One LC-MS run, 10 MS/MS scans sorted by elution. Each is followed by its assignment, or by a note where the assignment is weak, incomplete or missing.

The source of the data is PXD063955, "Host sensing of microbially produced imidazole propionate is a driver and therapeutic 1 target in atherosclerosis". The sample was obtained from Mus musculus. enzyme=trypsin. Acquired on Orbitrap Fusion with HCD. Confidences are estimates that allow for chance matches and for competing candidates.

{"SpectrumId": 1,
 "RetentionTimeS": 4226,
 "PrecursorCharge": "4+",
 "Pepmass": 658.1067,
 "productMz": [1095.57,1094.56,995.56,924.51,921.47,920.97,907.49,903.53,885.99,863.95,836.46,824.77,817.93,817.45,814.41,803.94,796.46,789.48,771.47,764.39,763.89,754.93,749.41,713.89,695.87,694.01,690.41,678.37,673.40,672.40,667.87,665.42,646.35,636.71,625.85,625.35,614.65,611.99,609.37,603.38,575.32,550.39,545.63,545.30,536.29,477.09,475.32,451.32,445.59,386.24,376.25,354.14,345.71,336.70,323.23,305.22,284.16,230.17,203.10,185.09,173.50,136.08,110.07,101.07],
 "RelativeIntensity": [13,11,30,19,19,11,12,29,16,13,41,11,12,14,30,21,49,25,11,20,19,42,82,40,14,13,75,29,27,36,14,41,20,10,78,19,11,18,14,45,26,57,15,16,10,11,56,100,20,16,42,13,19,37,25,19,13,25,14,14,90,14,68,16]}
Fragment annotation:
| m/z | ion |
|---|---|
| 451.32 | y1 +K[TMTpro] |
| 550.39 | y2 +V |
| 665.42 | y3 +D |
| 796.46 | y4 +M |
| 924.51 | y5 +Q |
| 995.56 | y6 +A |
| 763.89 | y11 2+ |
| 814.41 | y12 2+ +T |
| 863.95 | y13 2+ +V |
| 920.97 | y14 2+ +N |
| 376.25 | b1 +[TMTpro]-A |
| 475.32 | b2 +V |
| 603.38 | b3 +Q |
| 690.41 | b4 +S |
| 789.48 | b5 +V |
| 903.53 | b6 +N |
| 678.37 | b10 2+ |
| 713.89 | b11 2+ +A |
| 749.41 | b12 2+ +A |
| 817.93 | b13 2+ +H |
| 545.63 | b13 3+ |
| 611.99 | b15 3+ +AQ |
| 694.01 | b17 3+ +MD |
| 907.49 | y5-NH3 |
| 672.40 | b4-H2O |
| 771.47 | b5-H2O |
| 354.14 | int. THD |
| 101.07 | imm Q |
| 110.07 | imm H |
| 305.22 | tag ion |
| 764.39 | y11 2+ iso1 |
| 921.47 | y14 2+ iso1 |
Sequence: [TMTpro]-AVQSVNVTHDAAHAQMDVK[TMTpro]
Confidence in the match: 99%
Not ruled out: none found
Modified residues: a TMTpro tag on the N-terminus and a TMTpro tag on K19
Elemental formula: C100[13C]14H187N29[15N]4O35S
Calculated monoisotopic mass: 2628.3939 Da
Matched intensity: 59%

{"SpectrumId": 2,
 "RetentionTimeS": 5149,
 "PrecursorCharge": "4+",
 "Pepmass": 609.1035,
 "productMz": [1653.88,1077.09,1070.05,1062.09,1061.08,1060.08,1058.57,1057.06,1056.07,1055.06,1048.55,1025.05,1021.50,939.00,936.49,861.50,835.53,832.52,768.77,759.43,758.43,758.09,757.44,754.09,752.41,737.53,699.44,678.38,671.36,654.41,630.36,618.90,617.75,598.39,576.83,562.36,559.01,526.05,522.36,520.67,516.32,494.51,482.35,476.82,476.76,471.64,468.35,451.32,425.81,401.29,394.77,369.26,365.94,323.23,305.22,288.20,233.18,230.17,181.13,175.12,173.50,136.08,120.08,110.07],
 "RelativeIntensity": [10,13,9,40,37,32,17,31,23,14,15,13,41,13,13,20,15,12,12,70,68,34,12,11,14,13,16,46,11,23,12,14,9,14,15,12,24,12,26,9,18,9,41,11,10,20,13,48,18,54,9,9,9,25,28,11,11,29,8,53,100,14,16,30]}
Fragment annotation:
| m/z | ion |
|---|---|
| 175.12 | y1 +R |
| 288.20 | y2 +L |
| 401.29 | y3 +I |
| 516.32 | y4 +D |
| 630.36 | y5 +N |
| 1021.50 | y8 +FDE |
| 737.53 | b1 +[TMTpro]-K[TMTpro] |
| 369.26 | b1 2+ |
| 471.64 | b4 3+ +K[TMTpro]QD |
| 520.67 | b5 3+ +F |
| 559.01 | b6 3+ +D |
| 678.38 | b9 3+ +END |
| 120.08 | imm F |
| 305.22 | tag ion |
Sequence: [TMTpro]-K[TMTpro]K[TMTpro]QDFDENDILR
Confidence in the match: 99%
Not ruled out: none found
Modified residues: a TMTpro tag on the N-terminus, a TMTpro tag on K1 and a TMTpro tag on K2
Elemental formula: C89[13C]21H180N22[15N]6O32
Calculated monoisotopic mass: 2432.3845 Da
Matched intensity: 25%

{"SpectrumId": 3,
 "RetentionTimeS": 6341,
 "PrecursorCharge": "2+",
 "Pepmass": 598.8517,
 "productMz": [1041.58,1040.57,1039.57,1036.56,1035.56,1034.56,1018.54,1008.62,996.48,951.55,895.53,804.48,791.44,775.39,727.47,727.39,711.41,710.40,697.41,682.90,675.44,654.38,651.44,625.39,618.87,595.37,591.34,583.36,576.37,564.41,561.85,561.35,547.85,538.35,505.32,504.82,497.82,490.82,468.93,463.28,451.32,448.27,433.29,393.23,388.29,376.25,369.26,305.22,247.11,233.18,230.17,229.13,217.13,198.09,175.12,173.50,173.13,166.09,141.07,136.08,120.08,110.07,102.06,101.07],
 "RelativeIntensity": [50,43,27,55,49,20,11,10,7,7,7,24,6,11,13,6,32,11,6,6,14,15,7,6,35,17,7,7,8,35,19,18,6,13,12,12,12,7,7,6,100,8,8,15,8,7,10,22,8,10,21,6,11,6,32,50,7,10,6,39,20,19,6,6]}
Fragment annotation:
| m/z | ion |
|---|---|
| 175.12 | y1 +R |
| 393.23 | y3 +FA |
| 791.44 | y7 |
| 463.28 | b2 +[TMTpro]-TG |
| 576.37 | b3 +L |
| 675.44 | b4 +V |
| 804.48 | b5 +E |
| 951.55 | b6 +F |
| 229.13 | y2-NH3 |
| 102.06 | imm E |
| 120.08 | imm F |
| 305.22 | tag ion |
Sequence: [TMTpro]-TGLVEFAR
Confidence in the match: 90%
Not ruled out: none found
Modified residues: a TMTpro tag on the N-terminus
Elemental formula: C48[13C]7H90N12[15N]2O15
Calculated monoisotopic mass: 1195.6886 Da
Matched intensity: 15%

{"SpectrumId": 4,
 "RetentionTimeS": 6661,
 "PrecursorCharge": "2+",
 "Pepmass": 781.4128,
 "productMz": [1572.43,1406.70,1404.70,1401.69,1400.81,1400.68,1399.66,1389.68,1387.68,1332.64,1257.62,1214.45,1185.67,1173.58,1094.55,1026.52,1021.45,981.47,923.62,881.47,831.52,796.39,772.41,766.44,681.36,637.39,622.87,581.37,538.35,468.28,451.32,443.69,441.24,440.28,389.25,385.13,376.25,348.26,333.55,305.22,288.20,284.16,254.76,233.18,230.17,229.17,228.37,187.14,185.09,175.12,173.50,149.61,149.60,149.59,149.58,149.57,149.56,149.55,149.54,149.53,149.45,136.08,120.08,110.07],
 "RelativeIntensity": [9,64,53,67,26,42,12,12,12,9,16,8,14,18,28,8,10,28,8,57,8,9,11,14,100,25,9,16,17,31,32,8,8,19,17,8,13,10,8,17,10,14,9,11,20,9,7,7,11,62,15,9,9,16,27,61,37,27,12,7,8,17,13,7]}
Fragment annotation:
| m/z | ion |
|---|---|
| 175.12 | y1 +R |
| 288.20 | y2 +L |
| 389.25 | y3 +T |
| 681.36 | y5 +YE |
| 796.39 | y6 +D |
| 981.47 | y8 +GQ |
| 1094.55 | y9 +L |
| 468.28 | b1 +[TMTpro]-Y |
| 581.37 | b2 +L |
| 766.44 | b4 +GQ |
| 881.47 | b5 +D |
| 1173.58 | b7 +YE |
| 1026.52 | b6-H2O |
| 440.28 | a1 |
| 772.41 | parent-H2O 2+ |
| 136.08 | imm Y |
| 305.22 | tag ion |
Sequence: [TMTpro]-YLGQDYETLR
Confidence in the match: 99%
Not ruled out: none found
Modified residues: a TMTpro tag on the N-terminus
Elemental formula: C64[13C]7H109N15[15N]2O22
Calculated monoisotopic mass: 1560.8109 Da
Matched intensity: 35%

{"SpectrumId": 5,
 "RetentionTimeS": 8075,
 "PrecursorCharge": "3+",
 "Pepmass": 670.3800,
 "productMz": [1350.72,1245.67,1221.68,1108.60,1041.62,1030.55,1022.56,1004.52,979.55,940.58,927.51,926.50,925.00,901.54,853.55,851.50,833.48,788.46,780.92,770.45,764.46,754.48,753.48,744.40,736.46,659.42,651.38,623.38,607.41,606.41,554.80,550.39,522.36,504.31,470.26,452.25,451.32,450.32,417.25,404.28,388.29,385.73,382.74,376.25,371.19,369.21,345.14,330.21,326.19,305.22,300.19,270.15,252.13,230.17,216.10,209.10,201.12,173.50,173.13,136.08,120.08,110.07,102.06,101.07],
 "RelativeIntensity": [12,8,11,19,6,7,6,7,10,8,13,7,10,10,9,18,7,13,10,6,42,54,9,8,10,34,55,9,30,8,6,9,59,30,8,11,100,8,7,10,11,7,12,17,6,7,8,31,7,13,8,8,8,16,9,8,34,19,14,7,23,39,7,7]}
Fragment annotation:
| m/z | ion |
|---|---|
| 451.32 | y1 +K[TMTpro] |
| 522.36 | y2 +A |
| 659.42 | y3 +H |
| 330.21 | y3 2+ |
| 788.46 | y4 +E |
| 901.54 | y5 +L |
| 1245.67 | y8 +SQE |
| 376.25 | b1 +[TMTpro]-A |
| 504.31 | b2 +Q |
| 651.38 | b3 +F |
| 764.46 | b4 +L |
| 851.50 | b5 +S |
| 979.55 | b6 +Q |
| 1108.60 | b7 +E |
| 1221.68 | b8 +L |
| 1350.72 | b9 +E |
| 744.40 | b10 2+ +H |
| 770.45 | y4-H2O |
| 385.73 | y4-H2O 2+ |
| 833.48 | b5-H2O |
| 623.38 | a3 |
| 173.13 | int. LS-CO |
| 201.12 | int. LS |
| 209.10 | int. HA |
| 216.10 | int. SQ |
| 345.14 | int. SQE |
| 371.19 | int. QEL |
| 101.07 | imm Q |
| 102.06 | imm E |
| 110.07 | imm H |
| 120.08 | imm F |
| 305.22 | tag ion |
Sequence: [TMTpro]-AQFLSQELEHAK[TMTpro]
Confidence in the match: 99%
Not ruled out: none found
Modified residues: a TMTpro tag on the N-terminus and a TMTpro tag on K12
Elemental formula: C78[13C]14H147N19[15N]4O26
Calculated monoisotopic mass: 2008.1239 Da
Matched intensity: 65%

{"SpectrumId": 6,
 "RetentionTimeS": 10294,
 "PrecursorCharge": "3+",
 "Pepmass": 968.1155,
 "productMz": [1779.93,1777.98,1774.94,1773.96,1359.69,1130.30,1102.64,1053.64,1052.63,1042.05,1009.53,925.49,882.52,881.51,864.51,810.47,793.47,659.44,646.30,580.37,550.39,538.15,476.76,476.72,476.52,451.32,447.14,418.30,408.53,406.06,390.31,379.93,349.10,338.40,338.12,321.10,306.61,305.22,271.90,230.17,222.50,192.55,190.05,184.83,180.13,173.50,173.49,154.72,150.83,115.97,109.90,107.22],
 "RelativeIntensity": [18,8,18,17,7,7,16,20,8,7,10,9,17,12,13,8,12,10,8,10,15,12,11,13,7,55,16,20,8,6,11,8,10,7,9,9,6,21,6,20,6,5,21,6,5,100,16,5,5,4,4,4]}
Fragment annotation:
| m/z | ion |
|---|---|
| 451.32 | y1 +K[TMTpro] |
| 550.39 | y2 +V |
| 793.47 | y4 +DQ |
| 864.51 | y5 +A |
| 190.05 | b1 +[Acetyl]-M[Oxidation] |
| 321.10 | b2 +M |
| 538.15 | b4 +C[Carbamidomethyl]G |
| 349.10 | int. MC[Carbamidomethyl]G |
| 305.22 | tag ion |
Sequence: [Acetyl]-M[Oxidation]MC[Carbamidomethyl]GAPSATM[Oxidation]PATAETQEVADQVK[TMTpro]
Confidence in the match: 80%
Not ruled out: [Acetyl]-MM[Oxidation]C[Carbamidomethyl]GAPSATM[Oxidation]PATAETQEVADQVK[TMTpro] [10%]

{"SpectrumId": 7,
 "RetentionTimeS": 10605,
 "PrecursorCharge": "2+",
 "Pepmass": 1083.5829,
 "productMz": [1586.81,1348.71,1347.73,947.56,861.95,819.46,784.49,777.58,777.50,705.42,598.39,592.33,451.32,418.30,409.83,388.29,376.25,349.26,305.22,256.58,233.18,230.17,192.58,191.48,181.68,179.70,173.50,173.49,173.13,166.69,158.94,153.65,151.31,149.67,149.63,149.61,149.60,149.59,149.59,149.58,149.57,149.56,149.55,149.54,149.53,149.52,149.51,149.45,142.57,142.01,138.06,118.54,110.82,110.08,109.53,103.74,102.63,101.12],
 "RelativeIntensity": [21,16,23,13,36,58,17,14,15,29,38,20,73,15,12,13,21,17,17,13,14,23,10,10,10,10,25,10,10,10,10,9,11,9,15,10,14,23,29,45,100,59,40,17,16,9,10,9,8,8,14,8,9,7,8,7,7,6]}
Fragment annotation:
| m/z | ion |
|---|---|
| 451.32 | y1 +K[TMTpro] |
| 598.39 | y2 +F |
| 784.49 | y4 +SV |
| 947.56 | y5 +Y |
| 1347.73 | y9 |
| 376.25 | b1 +[TMTpro]-A |
| 592.33 | b3 +SE |
| 705.42 | b4 +L |
| 819.46 | b5 +N |
| 305.22 | tag ion |
Sequence: [TMTpro]-ASELNPDSTYSVFK[TMTpro]
Confidence in the match: 99%
Not ruled out: none found
Modified residues: a TMTpro tag on the N-terminus and a TMTpro tag on K14
Elemental formula: C85[13C]14H154N18[15N]4O31
Calculated monoisotopic mass: 2165.1501 Da
Matched intensity: 27%

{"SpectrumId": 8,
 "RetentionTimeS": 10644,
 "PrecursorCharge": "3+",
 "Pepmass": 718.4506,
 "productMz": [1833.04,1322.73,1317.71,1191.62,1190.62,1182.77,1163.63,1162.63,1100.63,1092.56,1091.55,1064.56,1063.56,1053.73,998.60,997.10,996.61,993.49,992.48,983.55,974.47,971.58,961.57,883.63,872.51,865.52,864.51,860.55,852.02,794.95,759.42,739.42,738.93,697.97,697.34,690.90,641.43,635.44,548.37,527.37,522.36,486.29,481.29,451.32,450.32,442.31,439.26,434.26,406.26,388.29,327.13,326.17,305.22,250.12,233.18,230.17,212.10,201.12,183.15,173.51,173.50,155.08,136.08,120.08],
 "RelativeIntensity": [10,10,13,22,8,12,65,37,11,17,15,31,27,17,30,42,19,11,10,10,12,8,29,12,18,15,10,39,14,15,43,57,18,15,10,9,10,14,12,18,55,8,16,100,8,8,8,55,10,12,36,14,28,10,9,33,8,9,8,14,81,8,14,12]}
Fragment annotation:
| m/z | ion |
|---|---|
| 451.32 | y1 +K[TMTpro] |
| 883.63 | y2 +K[TMTpro] |
| 442.31 | y2 2+ |
| 1053.73 | y4 +GI |
| 527.37 | y4 2+ |
| 1182.77 | y5 +E |
| 641.43 | y6 2+ +V |
| 697.97 | y7 2+ +I |
| 860.55 | y10 2+ +PID |
| 434.26 | b1 +[TMTpro]-E |
| 759.42 | b4 +PID |
| 872.51 | b5 +I |
| 971.58 | b6 +V |
| 1100.63 | b7 +E |
| 852.02 | b10 2+ +GIK[TMTpro] |
| 406.26 | a1 |
| 326.17 | int. PID |
| 439.26 | int. PIDI |
| 305.22 | tag ion |
Sequence: [TMTpro]-EPIDIVEGIK[TMTpro]K[TMTpro]
Confidence in the match: 99%
Not ruled out: none found
Modified residues: a TMTpro tag on the N-terminus, a TMTpro tag on K10 and a TMTpro tag on K11
Elemental formula: C80[13C]21H172N16[15N]6O27
Calculated monoisotopic mass: 2152.3289 Da
Matched intensity: 32%

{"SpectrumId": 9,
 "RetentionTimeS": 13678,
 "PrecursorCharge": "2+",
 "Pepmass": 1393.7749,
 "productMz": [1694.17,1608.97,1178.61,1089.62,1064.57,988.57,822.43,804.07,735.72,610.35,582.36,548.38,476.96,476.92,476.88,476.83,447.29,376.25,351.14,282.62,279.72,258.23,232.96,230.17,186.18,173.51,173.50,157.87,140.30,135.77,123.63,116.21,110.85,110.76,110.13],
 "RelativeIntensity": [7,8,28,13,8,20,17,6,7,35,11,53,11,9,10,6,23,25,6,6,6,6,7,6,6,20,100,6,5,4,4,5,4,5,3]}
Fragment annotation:
| m/z | ion |
|---|---|
| 548.38 | y2 +PK[TMTpro] |
| 988.57 | y6 |
| 1089.62 | y7 +T |
| 1608.97 | y12 |
| 376.25 | b1 +[TMTpro]-A |
| 447.29 | b2 +A |
| 610.35 | b3 +Y |
| 822.43 | b5 +PD |
| 1064.57 | b7 +LE |
| 1178.61 | b8 +N |
| 582.36 | a3 |
Sequence: [TMTpro]-AAYPDLENPPLIVTPSQQPK[TMTpro]
Confidence in the match: 90%
Not ruled out: none found
Modified residues: a TMTpro tag on the N-terminus and a TMTpro tag on K20
Elemental formula: C115[13C]14H206N26[15N]4O37
Calculated monoisotopic mass: 2785.5511 Da
Matched intensity: 49%

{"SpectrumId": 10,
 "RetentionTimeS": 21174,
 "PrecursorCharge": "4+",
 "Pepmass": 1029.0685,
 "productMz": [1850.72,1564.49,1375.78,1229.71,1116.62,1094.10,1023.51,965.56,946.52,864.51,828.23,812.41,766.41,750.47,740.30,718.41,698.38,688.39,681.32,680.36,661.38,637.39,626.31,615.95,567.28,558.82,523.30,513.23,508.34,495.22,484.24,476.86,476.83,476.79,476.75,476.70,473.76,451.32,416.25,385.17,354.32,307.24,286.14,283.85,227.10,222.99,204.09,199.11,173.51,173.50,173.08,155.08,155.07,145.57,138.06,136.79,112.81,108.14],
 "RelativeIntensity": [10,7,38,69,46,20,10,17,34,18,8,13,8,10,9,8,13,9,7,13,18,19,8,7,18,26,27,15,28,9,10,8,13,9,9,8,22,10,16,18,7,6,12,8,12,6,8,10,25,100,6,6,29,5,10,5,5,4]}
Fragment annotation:
| m/z | ion |
|---|---|
| 451.32 | y1 +K[TMTpro] |
| 508.34 | y2 +G |
| 637.39 | y3 +E |
| 750.47 | y4 +L |
| 864.51 | y6 +GG |
| 965.56 | y7 +T |
| 1375.78 | y11 |
| 688.39 | y11 2+ |
| 1094.10 | y20 2+ |
| 661.38 | b4 |
| 718.41 | b5 +G |
| 946.52 | b7 +LD |
| 1116.62 | b9 +VA |
| 1229.71 | b10 +L |
| 286.14 | int. GLD |
| 385.17 | int. PTGE |
| 484.24 | int. PTGEV |
| 513.23 | int. PGVSGD |
Sequence: [TMTpro]-GEGIGLDVALPTGEVTLPGVSGDVSLPEIATGGLEGK[TMTpro]
Confidence in the match: 90%
Not ruled out: none found
Modified residues: a TMTpro tag on the N-terminus and a TMTpro tag on K37
Elemental formula: C169[13C]14H304N40[15N]4O61
Calculated monoisotopic mass: 4112.2390 Da
Matched intensity: 43%